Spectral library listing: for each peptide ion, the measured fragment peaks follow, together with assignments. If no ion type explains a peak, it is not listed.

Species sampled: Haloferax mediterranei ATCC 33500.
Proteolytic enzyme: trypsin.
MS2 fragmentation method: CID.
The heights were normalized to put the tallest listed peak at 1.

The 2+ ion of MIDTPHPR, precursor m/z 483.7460
<pre>
86.094;0.06 <immonium L/I>
104.052;0.24 <immonium M>
110.069;0.08 <immonium H>
175.118;0.07 <y1>
217.134;1.00 <a2>
245.129;0.43 <b2>
361.682;0.07 <y6 2+>
461.209;0.18 <b4>
506.282;0.39 <y4>
607.326;0.18 <y5>
722.361;0.43 <y6>
835.445;0.15 <y7>
</pre>
Assignment confidence: near certain, 98%

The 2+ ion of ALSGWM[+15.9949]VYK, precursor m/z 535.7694
<pre>
86.096;0.51 <immonium L/I>
147.113;0.20 <y1>
157.132;1.00 <a2>
185.127;0.47 <b2>
272.154;0.06 <b3>
310.172;0.04 <y2>
329.174;0.03 <b4>
443.709;0.18 <y7 2+>
478.173;0.06 <internal SGWM[+15.9949]>
491.247;0.08 <y8-H2O 2+>
492.281;0.05 <y4-CH4SO>
526.769;0.10 <precursor-H2O 2+>
527.273;0.12 <precursor-H2O 2+ isotope>
556.277;0.09 <y4>
742.359;0.04 <y5>
761.357;0.03 <b7>
799.371;0.06 <y6>
886.409;0.36 <y7>
</pre>
Assignment confidence: near certain, 99%

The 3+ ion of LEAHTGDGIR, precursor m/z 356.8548
<pre>
86.096;0.59 <immonium L/I>
110.070;1.00 <immonium H>
112.086;0.08 <immonium R-NH3>
175.116;0.38 <y1>
215.138;0.44 <a2>
305.156;0.17 <b6 2+>
345.223;0.10 <y3>
350.842;0.12 <precursor-H2O 3+>
404.707;0.18 <y8-H2O 2+>
413.713;0.34 <y8 2+>
469.230;0.12 <y9-H2O 2+>
469.728;0.29 <y9-NH3 2+>
478.231;0.31 <y9 2+>
</pre>
Assignment confidence: very likely, 95%

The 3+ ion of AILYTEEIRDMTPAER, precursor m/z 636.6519
<pre>
70.064;0.06 <immonium P>
86.095;0.44 <immonium L/I>
136.073;0.16 <immonium Y>
157.133;1.00 <a2>
158.090;0.05 <y1-NH3>
175.120;0.07 <y1>
185.130;0.95 <b2>
287.139;0.05 <y2-NH3>
472.251;0.16 <y4>
473.221;0.05 <internal TEEI>
488.237;0.07 <y8 2+>
545.294;0.08 <b9 2+>
673.826;0.13 <y11 2+>
724.345;0.37 <y12 2+>
797.356;0.07 <y13-NH3 2+>
805.870;0.60 <y13 2+>
819.357;0.05 <y7>
862.415;0.88 <y14 2+>
</pre>
Assignment confidence: near certain, 99%